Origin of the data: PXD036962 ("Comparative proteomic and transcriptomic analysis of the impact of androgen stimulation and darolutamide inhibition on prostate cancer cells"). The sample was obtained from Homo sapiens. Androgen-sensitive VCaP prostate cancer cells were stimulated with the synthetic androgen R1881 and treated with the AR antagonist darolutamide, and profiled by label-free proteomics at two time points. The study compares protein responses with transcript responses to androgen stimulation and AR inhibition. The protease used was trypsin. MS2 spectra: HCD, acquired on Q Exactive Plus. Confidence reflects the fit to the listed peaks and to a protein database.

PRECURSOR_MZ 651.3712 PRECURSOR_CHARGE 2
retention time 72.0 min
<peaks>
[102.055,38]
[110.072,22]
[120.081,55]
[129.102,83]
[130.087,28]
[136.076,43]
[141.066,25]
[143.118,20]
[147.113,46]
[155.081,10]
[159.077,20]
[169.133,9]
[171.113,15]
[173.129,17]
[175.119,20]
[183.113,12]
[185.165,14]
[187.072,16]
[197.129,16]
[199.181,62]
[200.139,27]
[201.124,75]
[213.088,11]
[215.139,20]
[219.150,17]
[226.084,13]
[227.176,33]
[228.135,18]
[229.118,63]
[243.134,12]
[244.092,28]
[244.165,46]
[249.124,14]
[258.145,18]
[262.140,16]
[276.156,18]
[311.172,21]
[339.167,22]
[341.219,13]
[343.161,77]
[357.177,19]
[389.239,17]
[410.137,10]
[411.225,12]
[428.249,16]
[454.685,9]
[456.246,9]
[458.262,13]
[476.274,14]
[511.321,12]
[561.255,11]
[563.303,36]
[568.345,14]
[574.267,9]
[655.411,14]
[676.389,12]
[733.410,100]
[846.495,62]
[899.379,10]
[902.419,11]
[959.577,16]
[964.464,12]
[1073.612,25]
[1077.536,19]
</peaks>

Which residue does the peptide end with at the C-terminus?
Lysine, symbol K.

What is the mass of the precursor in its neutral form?
Subtract 1.00728 from the m/z and multiply the result by 2: 1300.728 Da.

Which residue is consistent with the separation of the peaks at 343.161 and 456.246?
The gap comes to 113.085. The residue that fits is leucine or isoleucine (L/I), residue mass 113.084.

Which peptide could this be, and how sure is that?
VENLLGISSLEK
Conf.: high, 99%

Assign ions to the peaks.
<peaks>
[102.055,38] [Imm-E]
[110.072,22] [?]
[120.081,55] [?]
[129.102,83] [y1-H2O+]
[130.087,28] [y1-NH3+]
[136.076,43] [?]
[141.066,25] [?]
[143.118,20] [?]
[147.113,46] [y1+]
[155.081,10] [?]
[159.077,20] [?]
[169.133,9] [?]
[171.113,15] [?]
[173.129,17] [?]
[175.119,20] [?]
[183.113,12] [?]
[185.165,14] [?]
[187.072,16] [?]
[197.129,16] [?]
[199.181,62] [?]
[200.139,27] [?]
[201.124,75] [a2+]
[213.088,11] [?]
[215.139,20] [?]
[219.150,17] [?]
[226.084,13] [?]
[227.176,33] [?]
[228.135,18] [?]
[229.118,63] [b2+]
[243.134,12] [?]
[244.092,28] [?]
[244.165,46] [?]
[249.124,14] [?]
[258.145,18] [y2-H2O+]
[262.140,16] [?]
[276.156,18] [y2+]
[311.172,21] [?]
[339.167,22] [int. ENL-H2O]
[341.219,13] [int. NLL]
[343.161,77] [b3+]
[357.177,19] [int. ENL]
[389.239,17] [y3+]
[410.137,10] [?]
[411.225,12] [?]
[428.249,16] [a4+]
[454.685,9] [?]
[456.246,9] [b4+]
[458.262,13] [y4-H2O+]
[476.274,14] [y4+]
[511.321,12] [?]
[561.255,11] [?]
[563.303,36] [y5+]
[568.345,14] [?]
[574.267,9] [?]
[655.411,14] [?]
[676.389,12] [y6+]
[733.410,100] [y7+]
[846.495,62] [y8+]
[899.379,10] [?]
[902.419,11] [?]
[959.577,16] [y9+]
[964.464,12] [?]
[1073.612,25] [y10+]
[1077.536,19] [?]
</peaks>